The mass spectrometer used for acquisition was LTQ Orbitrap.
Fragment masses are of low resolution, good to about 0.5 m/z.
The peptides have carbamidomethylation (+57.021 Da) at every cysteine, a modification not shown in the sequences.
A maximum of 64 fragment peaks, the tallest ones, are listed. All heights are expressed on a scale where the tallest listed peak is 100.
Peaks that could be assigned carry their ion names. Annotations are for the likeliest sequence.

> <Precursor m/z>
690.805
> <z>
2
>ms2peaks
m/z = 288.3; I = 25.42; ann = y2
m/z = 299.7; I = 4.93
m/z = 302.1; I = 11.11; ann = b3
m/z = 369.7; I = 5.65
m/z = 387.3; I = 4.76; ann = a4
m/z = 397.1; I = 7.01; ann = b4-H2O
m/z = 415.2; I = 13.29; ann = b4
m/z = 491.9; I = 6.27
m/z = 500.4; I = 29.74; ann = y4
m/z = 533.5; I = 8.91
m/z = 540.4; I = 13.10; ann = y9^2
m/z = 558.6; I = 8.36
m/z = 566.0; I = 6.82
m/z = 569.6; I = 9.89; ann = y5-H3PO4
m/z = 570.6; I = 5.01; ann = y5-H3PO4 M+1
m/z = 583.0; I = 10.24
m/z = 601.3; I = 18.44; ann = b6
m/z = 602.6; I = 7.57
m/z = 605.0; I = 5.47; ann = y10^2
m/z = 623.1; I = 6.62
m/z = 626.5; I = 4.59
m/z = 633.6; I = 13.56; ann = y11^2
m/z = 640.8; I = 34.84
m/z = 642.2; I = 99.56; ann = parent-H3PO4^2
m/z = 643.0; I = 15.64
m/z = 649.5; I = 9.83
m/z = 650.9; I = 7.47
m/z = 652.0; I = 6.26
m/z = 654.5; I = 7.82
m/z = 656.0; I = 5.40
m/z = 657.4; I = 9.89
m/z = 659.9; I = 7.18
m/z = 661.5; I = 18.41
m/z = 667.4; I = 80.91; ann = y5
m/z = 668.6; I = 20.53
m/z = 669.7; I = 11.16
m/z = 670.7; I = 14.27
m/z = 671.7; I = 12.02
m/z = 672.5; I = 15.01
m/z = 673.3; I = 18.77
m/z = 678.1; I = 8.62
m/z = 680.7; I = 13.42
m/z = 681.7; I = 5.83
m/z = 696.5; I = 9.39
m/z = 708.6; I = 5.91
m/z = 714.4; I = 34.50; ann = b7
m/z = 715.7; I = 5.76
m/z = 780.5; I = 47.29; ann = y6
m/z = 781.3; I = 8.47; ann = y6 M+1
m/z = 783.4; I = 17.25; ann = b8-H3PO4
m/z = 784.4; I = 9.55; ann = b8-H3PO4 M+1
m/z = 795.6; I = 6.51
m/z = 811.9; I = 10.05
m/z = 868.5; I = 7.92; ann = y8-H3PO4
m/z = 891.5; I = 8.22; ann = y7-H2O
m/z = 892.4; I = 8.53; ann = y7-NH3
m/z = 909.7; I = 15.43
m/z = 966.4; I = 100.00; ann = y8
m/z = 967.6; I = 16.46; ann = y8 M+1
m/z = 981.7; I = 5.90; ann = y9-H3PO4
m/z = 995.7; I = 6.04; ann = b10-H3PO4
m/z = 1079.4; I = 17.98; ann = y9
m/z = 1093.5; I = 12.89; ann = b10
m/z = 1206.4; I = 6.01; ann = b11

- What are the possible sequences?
  DGELGELS[Phospho]PDIR (prob. 99%)

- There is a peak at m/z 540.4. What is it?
  For m/z 540.4, the assignment is y9^2: the last 9 residues (LGELSPDIR), charge 2+.

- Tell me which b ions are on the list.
  b3, b4, b6, b7, b10 and b11.